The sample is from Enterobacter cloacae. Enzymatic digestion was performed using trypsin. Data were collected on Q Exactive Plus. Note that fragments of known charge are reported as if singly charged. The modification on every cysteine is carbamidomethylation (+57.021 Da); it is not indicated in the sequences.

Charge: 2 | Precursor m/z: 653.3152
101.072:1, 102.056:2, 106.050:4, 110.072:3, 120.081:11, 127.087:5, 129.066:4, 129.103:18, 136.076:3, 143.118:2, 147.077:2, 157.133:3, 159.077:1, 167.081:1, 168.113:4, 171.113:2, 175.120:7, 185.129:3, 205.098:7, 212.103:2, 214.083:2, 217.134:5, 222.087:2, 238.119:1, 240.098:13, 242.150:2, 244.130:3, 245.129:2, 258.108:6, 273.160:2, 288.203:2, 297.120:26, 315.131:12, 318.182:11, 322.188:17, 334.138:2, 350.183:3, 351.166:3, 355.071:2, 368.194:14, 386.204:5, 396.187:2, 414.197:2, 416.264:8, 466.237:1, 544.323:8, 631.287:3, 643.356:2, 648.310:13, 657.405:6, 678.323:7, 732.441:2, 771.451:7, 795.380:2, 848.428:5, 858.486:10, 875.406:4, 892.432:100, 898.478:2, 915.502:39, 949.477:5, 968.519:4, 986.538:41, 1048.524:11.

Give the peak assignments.
- 175.120: y1 +R
- 322.188: y2 +F
- 648.310: y5 +PND
- 795.380: y6 +F
- 892.432: y7 +P
- 1048.524: y9 +GV
- 258.108: b2 +EQ
- 315.131: b3 +G
- 414.197: b4 +V
- 631.287: y5-17
- 875.406: y7-17
- 240.098: b2-18
- 297.120: b3-18
- 396.187: b4-18
- 102.056: a1
- 386.204: a4
- 212.103: int PN
- 217.134: int PF-28
- 245.129: int PF
- 101.072: imm. Q
- 120.081: imm. F

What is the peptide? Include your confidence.
EQGVPFPNDFR - 99%

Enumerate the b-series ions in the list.
b2, b3 and b4.

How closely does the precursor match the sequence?
Error +0.7 ppm vs. calculated m/z 653.3148.